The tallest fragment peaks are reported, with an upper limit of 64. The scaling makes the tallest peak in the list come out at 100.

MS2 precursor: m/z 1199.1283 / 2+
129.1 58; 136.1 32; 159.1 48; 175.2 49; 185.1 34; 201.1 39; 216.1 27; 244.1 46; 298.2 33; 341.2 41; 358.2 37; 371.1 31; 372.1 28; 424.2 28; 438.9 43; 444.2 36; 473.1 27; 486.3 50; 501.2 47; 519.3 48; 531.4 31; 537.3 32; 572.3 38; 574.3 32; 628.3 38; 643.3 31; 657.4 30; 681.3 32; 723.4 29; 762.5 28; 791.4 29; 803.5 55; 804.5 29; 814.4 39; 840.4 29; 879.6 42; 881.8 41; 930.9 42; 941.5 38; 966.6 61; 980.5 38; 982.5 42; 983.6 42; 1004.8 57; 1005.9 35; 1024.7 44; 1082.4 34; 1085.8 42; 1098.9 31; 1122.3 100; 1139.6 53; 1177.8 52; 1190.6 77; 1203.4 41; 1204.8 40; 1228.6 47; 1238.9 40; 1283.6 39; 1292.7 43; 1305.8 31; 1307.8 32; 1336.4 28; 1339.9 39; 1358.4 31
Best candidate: SSQSFVQLDLDFNLGFLKNPK (prob. 98%)
Mods: none
Elemental formula: C110H169N27O33
Bond coverage: 9 of 20
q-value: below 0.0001
Protein match: Putative helicase MOV-10 (Mov10, P23249)
Neutral mass: 2396.242 Da
Order not shown by the fragments: Q3-S4, V6-L10, F12-L14, G15-L17, P20-K21
Fragment annotation: {"244.1": "y2", "358.2": "y3", "486.3": "y4", "803.5": "y7", "1177.8": "y10", "1292.7": "y11", "1004.8": "y17 2+", "175.2": "b2", "537.3": "b5", "129.1": "y1-H2O", "519.3": "b5-H2O", "804.5": "y7 13C"}

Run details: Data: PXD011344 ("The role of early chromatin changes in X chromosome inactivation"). The sample was prepared from Mus musculus. Sample conditions: strain: TX1072 female embryonic stem cell line or derived clone; material: embryonic stem cell nuclear extract; extract: anti-FLAG immunoprecipitation, on-bead digest. Proteolysis: trypsin. The instrument was Orbitrap Fusion, and the fragmentation method was HCD. The fragment scans are low resolution (about ±0.5 m/z).